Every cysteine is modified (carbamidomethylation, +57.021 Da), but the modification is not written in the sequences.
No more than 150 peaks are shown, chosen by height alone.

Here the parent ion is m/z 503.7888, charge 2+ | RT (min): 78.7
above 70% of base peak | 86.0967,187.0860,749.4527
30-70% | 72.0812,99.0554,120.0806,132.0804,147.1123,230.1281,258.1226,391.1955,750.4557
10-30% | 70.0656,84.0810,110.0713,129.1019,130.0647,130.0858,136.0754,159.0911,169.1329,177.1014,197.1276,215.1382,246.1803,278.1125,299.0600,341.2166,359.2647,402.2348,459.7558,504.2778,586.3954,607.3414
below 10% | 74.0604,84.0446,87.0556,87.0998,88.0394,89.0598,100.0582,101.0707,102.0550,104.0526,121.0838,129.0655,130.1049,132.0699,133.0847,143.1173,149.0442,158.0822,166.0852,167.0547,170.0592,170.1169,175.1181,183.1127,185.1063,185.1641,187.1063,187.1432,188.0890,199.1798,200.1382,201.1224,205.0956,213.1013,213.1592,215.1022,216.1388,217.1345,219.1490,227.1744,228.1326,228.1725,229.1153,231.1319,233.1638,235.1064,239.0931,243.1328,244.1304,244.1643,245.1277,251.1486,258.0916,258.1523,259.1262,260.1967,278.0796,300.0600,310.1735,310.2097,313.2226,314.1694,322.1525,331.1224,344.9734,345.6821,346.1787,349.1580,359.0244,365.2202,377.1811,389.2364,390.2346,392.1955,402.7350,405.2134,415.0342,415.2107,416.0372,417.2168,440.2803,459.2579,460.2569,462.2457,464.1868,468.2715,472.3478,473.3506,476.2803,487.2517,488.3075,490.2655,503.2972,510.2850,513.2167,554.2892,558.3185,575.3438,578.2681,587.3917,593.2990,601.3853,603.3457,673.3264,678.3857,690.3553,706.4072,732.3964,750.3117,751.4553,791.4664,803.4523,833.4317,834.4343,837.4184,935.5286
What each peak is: y1 at 147.1123, y2 at 246.1803, y3 at 359.2647, y4 at 472.3478, y5 at 586.3954, y6 at 749.4527, y7 at 935.5286, y7++ at 468.2715, b2 at 258.1226, y1-H2O at 129.1019, y1-NH3 at 130.0858, y7-NH3++ at 459.7558, a2 at 230.1281, NLL internal at 341.2166, YNL internal at 391.1955, YNLL internal at 504.2778, imm(V) at 72.0812, imm(K-NH3) at 84.0810, imm(L/I) at 86.0967, imm(N) at 87.0556, imm(Y) at 136.0754, imm(W) at 159.0911, imm(L/I) 13C at 87.0998, y1-H2O 13C at 130.1049, a2 13C at 231.1319, b2 13C at 259.1262, YNL internal 13C at 392.1955, y7-NH3++ 13C at 460.2569, y4 13C at 473.3506, y6 13C at 750.4557, y6 13C2 at 751.4553
Candidate peptides: {"AWYNLLVK": "99%"}
Modifications: none | Molecular formula: C50H75N11O11 | Calculated monoisotopic mass: 1005.5648 Da | Bonds covered: 7 of 7 | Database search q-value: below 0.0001 | Protein: Aldehyde dehydrogenase domain-containing protein (100117954, A0A7M7TBB3) | Species: Nasonia vitripennis | Stretches of unproven order: none

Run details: Species of origin: Nasonia vitripennis. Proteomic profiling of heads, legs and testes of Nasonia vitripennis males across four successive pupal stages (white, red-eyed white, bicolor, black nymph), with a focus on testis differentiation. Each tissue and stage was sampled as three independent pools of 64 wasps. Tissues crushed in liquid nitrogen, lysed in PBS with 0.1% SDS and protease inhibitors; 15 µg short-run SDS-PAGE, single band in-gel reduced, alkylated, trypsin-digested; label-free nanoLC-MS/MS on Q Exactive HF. Digestion was done with trypsin. The mass spectrometer was Q Exactive HF.